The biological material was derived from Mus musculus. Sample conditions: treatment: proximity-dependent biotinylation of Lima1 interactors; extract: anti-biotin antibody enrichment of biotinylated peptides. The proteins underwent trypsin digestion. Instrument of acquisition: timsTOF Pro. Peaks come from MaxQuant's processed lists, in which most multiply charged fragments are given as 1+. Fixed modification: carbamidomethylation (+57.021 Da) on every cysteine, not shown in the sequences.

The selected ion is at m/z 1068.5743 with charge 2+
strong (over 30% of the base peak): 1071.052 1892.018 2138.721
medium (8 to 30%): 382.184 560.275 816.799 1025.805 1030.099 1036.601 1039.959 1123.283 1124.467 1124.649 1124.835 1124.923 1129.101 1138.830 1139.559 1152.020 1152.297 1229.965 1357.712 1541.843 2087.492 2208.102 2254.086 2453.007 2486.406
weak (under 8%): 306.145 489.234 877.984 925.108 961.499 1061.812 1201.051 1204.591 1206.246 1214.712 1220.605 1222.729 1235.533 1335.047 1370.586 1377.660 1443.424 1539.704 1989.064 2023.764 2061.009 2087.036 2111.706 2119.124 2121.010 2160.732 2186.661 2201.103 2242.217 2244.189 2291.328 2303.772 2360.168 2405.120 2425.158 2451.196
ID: FPHPSQLDLLIQVSIESGR (60%)
Marked peaks: 1892.018 [y17], 382.184 [b3], 877.984 [y16++], 1989.064 [y18], 1214.712 [y11]